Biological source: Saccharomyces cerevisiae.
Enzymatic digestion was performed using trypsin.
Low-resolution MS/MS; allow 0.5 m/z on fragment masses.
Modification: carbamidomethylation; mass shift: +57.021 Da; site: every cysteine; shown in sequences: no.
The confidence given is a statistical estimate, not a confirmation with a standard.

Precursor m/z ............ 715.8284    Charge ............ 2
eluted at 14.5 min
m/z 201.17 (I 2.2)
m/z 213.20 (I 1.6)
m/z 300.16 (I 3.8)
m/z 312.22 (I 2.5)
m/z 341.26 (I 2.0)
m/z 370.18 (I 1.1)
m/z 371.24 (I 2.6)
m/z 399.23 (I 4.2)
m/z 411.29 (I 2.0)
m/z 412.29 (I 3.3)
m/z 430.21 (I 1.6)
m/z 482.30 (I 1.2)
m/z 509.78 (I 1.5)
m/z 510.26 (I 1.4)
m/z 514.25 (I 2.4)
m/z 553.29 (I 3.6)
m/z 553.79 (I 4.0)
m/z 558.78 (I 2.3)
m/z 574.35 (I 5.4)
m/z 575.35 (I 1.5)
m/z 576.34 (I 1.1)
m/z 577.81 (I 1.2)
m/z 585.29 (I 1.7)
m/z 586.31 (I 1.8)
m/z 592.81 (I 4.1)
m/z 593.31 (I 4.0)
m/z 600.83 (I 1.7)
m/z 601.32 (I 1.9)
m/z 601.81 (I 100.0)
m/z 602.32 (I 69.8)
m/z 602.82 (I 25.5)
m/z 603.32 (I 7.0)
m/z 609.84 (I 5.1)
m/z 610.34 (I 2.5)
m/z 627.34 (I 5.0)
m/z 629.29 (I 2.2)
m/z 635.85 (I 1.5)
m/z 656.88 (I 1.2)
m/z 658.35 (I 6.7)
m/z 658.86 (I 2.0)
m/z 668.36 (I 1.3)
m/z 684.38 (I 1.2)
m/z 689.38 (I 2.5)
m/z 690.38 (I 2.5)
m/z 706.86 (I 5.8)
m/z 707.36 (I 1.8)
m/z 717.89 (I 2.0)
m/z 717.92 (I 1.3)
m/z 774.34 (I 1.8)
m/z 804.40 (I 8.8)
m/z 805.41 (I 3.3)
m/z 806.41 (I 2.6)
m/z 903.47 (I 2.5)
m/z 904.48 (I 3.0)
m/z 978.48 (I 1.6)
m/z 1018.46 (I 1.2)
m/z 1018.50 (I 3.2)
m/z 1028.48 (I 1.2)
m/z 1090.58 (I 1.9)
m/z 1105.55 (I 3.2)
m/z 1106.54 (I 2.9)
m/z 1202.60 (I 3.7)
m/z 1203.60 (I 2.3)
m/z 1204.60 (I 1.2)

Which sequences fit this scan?
1) DLPSDVDDYVHR (prob. 99%)

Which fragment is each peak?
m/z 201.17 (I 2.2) a2
m/z 213.20 (I 1.6) unassigned
m/z 300.16 (I 3.8) unassigned
m/z 312.22 (I 2.5) y2
m/z 341.26 (I 2.0) unassigned
m/z 370.18 (I 1.1) unassigned
m/z 371.24 (I 2.6) unassigned
m/z 399.23 (I 4.2) unassigned
m/z 411.29 (I 2.0) y3
m/z 412.29 (I 3.3) unassigned
m/z 430.21 (I 1.6) unassigned
m/z 482.30 (I 1.2) unassigned
m/z 509.78 (I 1.5) unassigned
m/z 510.26 (I 1.4) unassigned
m/z 514.25 (I 2.4) unassigned
m/z 553.29 (I 3.6) y9^2
m/z 553.79 (I 4.0) unassigned
m/z 558.78 (I 2.3) unassigned
m/z 574.35 (I 5.4) y4
m/z 575.35 (I 1.5) y4 isotope
m/z 576.34 (I 1.1) unassigned
m/z 577.81 (I 1.2) unassigned
m/z 585.29 (I 1.7) unassigned
m/z 586.31 (I 1.8) unassigned
m/z 592.81 (I 4.1) y10-H2O^2
m/z 593.31 (I 4.0) unassigned
m/z 600.83 (I 1.7) unassigned
m/z 601.32 (I 1.9) unassigned
m/z 601.81 (I 100.0) y10^2
m/z 602.32 (I 69.8) unassigned
m/z 602.82 (I 25.5) unassigned
m/z 603.32 (I 7.0) unassigned
m/z 609.84 (I 5.1) unassigned
m/z 610.34 (I 2.5) b6-NH3
m/z 627.34 (I 5.0) b6
m/z 629.29 (I 2.2) unassigned
m/z 635.85 (I 1.5) unassigned
m/z 656.88 (I 1.2) unassigned
m/z 658.35 (I 6.7) y11^2
m/z 658.86 (I 2.0) unassigned
m/z 668.36 (I 1.3) unassigned
m/z 684.38 (I 1.2) unassigned
m/z 689.38 (I 2.5) y5
m/z 690.38 (I 2.5) unassigned
m/z 706.86 (I 5.8) precursor-H2O^2
m/z 707.36 (I 1.8) unassigned
m/z 717.89 (I 2.0) unassigned
m/z 717.92 (I 1.3) unassigned
m/z 774.34 (I 1.8) unassigned
m/z 804.40 (I 8.8) y6
m/z 805.41 (I 3.3) y6 isotope
m/z 806.41 (I 2.6) unassigned
m/z 903.47 (I 2.5) y7
m/z 904.48 (I 3.0) unassigned
m/z 978.48 (I 1.6) unassigned
m/z 1018.46 (I 1.2) unassigned
m/z 1018.50 (I 3.2) y8
m/z 1028.48 (I 1.2) unassigned
m/z 1090.58 (I 1.9) unassigned
m/z 1105.55 (I 3.2) y9
m/z 1106.54 (I 2.9) unassigned
m/z 1202.60 (I 3.7) y10
m/z 1203.60 (I 2.3) y10 isotope
m/z 1204.60 (I 1.2) unassigned

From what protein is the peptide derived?
ATP-dependent RNA helicase DED1 (DED1, P06634), residues 475 to 486.

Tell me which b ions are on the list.
b6.

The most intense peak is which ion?
m/z 601.81 = y10^2; the last 10 residues (PSDVDDYVHR), charge 2+.

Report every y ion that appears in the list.
y2, y3, y4, y5, y6, y7, y8, y9, y10 and y11.